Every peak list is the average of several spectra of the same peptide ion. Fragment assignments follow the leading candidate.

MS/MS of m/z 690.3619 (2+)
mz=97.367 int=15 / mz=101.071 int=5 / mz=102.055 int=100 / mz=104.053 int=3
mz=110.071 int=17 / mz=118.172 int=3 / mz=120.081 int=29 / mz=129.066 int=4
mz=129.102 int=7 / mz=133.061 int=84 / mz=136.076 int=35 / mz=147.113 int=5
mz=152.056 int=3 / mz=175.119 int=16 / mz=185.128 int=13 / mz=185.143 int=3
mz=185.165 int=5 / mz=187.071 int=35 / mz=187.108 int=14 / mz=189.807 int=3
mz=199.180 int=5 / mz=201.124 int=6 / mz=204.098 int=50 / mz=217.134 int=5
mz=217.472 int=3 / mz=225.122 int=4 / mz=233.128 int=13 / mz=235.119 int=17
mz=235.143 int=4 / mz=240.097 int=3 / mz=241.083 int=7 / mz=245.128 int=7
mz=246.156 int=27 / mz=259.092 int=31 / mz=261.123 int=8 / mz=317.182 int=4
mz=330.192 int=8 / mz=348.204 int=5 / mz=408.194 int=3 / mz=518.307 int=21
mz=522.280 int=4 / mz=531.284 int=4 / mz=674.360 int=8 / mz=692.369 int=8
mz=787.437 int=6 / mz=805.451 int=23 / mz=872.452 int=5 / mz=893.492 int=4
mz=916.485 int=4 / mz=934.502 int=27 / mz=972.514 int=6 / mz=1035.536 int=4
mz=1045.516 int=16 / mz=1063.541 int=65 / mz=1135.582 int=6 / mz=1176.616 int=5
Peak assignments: 133.061: y1; 204.098: y2; 317.182: y3; 235.119: b2; 348.204: b3; 518.307: b5; 692.369: b7; 805.451: b8; 934.502: b9; 1063.541: b10; 1176.616: b11; 187.071: y2-NH3; 330.192: b3-H2O; 674.360: b7-H2O; 787.437: b8-H2O; 916.485: b9-H2O; 1045.516: b10-H2O; 1035.536: a10; 185.128: LA internal; 187.108: VS internal; 201.124: SL internal; 241.083: EE-H2O internal; 259.092: EE internal; 102.055: imm. E; 110.071: imm. H
Plausible peptides: {"HPLAVSSLEELAN": "almost certain, 99%"}
Chemical formula: C60H98N16O21 | Calculated mass: 1378.7092 Da | Protein: 2-oxoglutarate dehydrogenase E1 component (sucA, P0AFG3) | Residues: 784-796 | Stretches of unproven order: H1-P2, A4-V5

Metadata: organism=Escherichia coli. Precursor fragmentation: HCD.